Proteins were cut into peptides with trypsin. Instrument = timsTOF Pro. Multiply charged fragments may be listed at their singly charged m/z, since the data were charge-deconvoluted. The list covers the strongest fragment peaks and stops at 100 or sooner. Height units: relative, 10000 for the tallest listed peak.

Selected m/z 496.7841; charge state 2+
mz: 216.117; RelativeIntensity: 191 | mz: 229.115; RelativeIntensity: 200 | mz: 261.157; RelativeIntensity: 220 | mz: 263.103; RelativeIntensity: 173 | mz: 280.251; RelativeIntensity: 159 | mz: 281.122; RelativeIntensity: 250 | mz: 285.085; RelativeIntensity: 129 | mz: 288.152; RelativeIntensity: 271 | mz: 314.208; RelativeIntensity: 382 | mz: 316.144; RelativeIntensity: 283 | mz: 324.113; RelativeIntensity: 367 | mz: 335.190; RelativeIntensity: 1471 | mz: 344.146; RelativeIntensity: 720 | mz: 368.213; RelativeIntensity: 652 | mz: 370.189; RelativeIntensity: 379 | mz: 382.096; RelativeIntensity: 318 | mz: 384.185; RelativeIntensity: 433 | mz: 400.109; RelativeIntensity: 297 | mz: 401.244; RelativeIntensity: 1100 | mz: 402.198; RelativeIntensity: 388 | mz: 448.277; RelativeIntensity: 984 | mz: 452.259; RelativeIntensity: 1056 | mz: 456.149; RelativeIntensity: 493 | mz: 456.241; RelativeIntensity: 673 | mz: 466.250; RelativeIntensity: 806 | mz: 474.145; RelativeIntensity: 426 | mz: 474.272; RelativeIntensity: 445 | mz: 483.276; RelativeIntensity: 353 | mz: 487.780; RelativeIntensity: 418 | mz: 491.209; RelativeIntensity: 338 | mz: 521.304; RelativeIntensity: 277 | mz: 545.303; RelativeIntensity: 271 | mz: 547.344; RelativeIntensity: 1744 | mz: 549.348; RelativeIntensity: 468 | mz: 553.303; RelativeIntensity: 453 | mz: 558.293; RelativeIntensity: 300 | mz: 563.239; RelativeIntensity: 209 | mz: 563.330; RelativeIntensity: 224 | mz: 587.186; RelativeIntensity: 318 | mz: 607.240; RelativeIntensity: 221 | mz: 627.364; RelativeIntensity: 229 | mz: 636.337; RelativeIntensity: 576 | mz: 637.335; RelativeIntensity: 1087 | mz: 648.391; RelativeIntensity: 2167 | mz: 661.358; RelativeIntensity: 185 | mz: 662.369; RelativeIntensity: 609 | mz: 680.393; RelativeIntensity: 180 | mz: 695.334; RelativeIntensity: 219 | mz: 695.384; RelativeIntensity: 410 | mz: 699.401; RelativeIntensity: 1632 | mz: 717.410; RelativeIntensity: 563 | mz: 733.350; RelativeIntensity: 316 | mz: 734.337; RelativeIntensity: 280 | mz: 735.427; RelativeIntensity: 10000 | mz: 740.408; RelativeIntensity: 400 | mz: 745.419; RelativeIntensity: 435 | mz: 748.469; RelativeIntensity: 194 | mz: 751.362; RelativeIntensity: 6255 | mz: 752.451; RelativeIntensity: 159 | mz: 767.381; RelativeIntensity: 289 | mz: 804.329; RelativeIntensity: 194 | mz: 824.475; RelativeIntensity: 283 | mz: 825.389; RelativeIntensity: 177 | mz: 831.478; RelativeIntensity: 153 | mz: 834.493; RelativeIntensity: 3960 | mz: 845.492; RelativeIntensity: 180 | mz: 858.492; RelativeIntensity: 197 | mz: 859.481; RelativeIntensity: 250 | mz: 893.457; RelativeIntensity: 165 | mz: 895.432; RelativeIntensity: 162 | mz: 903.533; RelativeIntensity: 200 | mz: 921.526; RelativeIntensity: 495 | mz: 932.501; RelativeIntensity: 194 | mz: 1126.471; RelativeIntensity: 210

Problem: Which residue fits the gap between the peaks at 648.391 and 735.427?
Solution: Measured gap 87.036 versus residue mass 87.032: a match to serine (S).

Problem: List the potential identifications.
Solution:
* ASVSSISLTK 0.98

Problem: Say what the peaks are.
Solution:
* 735.427 = y7+
* 834.493 = y8+
* 648.391 = y6+
* 452.259 = y9-H2O++
* 448.277 = y4+
* 368.213 = y7++
* 717.410 = y7-H2O+
* 921.526 = y9+
* 745.419 = b8+
* 487.780 = p-H2O++
* 314.208 = internal ISL
* 545.303 = b6+

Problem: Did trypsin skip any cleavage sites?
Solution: Zero.

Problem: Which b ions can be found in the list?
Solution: b6 and b8.